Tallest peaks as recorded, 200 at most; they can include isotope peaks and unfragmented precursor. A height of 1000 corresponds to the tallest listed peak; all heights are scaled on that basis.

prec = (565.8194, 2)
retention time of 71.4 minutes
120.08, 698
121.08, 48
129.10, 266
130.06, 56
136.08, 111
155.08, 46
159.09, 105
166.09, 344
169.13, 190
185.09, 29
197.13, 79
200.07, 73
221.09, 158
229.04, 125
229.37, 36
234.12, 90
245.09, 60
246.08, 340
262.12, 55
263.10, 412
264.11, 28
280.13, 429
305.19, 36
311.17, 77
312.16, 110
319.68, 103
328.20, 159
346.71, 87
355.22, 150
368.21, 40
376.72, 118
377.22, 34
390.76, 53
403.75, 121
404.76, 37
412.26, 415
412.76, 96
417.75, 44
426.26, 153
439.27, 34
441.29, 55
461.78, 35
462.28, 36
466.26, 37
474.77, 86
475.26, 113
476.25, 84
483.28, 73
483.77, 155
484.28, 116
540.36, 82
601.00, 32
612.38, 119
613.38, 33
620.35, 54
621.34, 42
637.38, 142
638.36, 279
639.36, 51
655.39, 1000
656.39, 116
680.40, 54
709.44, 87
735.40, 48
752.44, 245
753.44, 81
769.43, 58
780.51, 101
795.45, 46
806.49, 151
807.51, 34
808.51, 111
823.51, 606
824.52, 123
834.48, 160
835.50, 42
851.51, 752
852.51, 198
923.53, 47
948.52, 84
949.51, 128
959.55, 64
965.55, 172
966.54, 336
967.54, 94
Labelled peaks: y1 166.09 | y2 280.13 | y4 476.25 | b3 441.29 | b4 540.36 | b5 655.39 | b5++ 328.20 | b6 752.44 | b6++ 376.72 | b7 851.51 | b7++ 426.26 | b8 965.55 | b8++ 483.28 | y2-H2O 262.12 | y2-NH3 263.10 | b5-H2O 637.38 | b5-NH3 638.36 | b5-NH3++ 319.68 | b6-NH3++ 368.21 | b7-NH3 834.48 | b7-NH3++ 417.75 | b8-NH3 948.52 | b8-NH3++ 474.77 | a7 823.51 | internal-PV-CO 169.13 | internal-PV 197.13 | internal-PVN 311.17 | internal-VDP 312.16 | internal-LRVD 484.28 | Imm-F 120.08 | Imm-F M+1 121.08 | b5-NH3 M+1 639.36 | b5 M+1 656.39 | b6 M+1 753.44 | a7 M+1 824.52 | b7 M+1 852.51
ID: [Carbamyl]-KLRVDPVNF (tentative, 45%); K[Carbamyl]LRVDPVNF (speculative, 30%)
Observed mass: 1129.624 Da

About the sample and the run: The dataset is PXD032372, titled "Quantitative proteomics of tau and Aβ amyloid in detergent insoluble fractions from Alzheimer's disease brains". The analysed material came from Homo sapiens. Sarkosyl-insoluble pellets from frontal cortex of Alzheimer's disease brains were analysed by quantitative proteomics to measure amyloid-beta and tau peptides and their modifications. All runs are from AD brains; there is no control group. Sample conditions: material: frontal cortex; clinical group: Alzheimer's disease. Peptides were generated by digestion with Lys-N. Data were collected with HCD fragmentation on Orbitrap Eclipse.